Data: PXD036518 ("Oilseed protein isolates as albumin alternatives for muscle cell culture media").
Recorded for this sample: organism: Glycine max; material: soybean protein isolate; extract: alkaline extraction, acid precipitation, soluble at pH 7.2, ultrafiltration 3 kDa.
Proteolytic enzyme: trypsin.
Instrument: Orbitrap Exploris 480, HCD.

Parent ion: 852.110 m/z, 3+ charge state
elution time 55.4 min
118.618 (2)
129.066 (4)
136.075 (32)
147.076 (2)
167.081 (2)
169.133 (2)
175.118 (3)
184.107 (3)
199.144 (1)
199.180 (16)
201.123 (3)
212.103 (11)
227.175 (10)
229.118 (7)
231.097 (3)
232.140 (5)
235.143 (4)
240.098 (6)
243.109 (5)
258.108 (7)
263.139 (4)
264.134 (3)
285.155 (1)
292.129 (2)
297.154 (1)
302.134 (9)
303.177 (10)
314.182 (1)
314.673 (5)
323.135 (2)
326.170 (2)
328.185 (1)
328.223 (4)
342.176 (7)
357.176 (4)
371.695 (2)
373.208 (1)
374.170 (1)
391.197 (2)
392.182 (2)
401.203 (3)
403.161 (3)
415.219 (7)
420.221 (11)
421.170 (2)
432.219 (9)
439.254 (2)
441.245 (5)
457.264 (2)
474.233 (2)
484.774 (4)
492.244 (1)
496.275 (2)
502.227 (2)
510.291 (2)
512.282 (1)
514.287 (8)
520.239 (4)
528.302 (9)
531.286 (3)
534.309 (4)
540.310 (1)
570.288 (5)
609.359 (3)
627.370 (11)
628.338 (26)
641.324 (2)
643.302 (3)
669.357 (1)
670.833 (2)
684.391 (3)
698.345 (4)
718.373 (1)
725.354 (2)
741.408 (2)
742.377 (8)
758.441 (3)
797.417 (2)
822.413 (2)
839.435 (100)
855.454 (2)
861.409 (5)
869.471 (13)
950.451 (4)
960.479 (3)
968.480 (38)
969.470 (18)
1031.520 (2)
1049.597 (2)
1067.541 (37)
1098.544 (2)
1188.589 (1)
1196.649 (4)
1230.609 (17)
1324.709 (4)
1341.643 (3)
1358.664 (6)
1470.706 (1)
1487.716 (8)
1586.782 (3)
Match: IITEAVGGQVVEQYVEPNPVEAGR (0.99)
Chemical formula: C112H180N30O38; Monoisotopic mass: 2553.3075 Da; Bond coverage: 22 of 23; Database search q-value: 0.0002; Order not fixed by the main ion series: none
Ions assigned: internal AG = 129.066 | imm Y = 136.075 | y(1)+ = 175.118 | internal PN-CO = 184.107 | internal VV = 199.144 | a(2)+ = 199.180 | internal VE-CO = 201.123 | internal PN = 212.103 | b(2)+ = 227.175 | internal VE = 229.118 | internal TE = 231.097 | y(2)+ = 232.140 | internal YV-CO = 235.143 | internal EQ-H2O = 240.098 | internal GGQ = 243.109 | internal EQ = 258.108 | internal YV = 263.139 | internal QY-CO = 264.134 | internal GQV = 285.155 | internal QY = 292.129 | internal TEA = 302.134 | y(3)+ = 303.177 | y(6)++ = 314.673 | internal VEP = 326.170 | internal VVE = 328.185 | b(3)+ = 328.223 | internal VGGQ = 342.176 | internal VEQ = 357.176 | y(7)++ = 371.695 | internal YVE-H2O = 374.170 | internal QYV = 391.197 | internal YVE = 392.182 | internal TEAV = 401.203 | internal EQY-H2O = 403.161 | internal ITEA = 415.219 | y(8)++ = 420.221 | internal EQY = 421.170 | y(4)+ = 432.219 | b(4)-H2O+ = 439.254 | b(4)+ = 457.264 | b(5)-H2O+ = 510.291 | internal VEQY = 520.239 | b(5)+ = 528.302 | y(5)+ = 531.286 | b(6)-H2O+ = 609.359 | b(6)+ = 627.370 | y(6)+ = 628.338 | y(12)-H2O++ = 670.833 | b(7)+ = 684.391 | y(7)-NH3+ = 725.354 | b(8)+ = 741.408 | y(7)+ = 742.377 | y(8)-NH3+ = 822.413 | y(8)+ = 839.435 | b(9)+ = 869.471 | y(9)+ = 968.480 | b(11)-H2O+ = 1049.597 | y(10)+ = 1067.541 | b(12)+ = 1196.649 | y(11)+ = 1230.609 | b(13)+ = 1324.709 | y(12)-NH3+ = 1341.643 | y(12)+ = 1358.664 | y(13)+ = 1487.716 | y(14)+ = 1586.782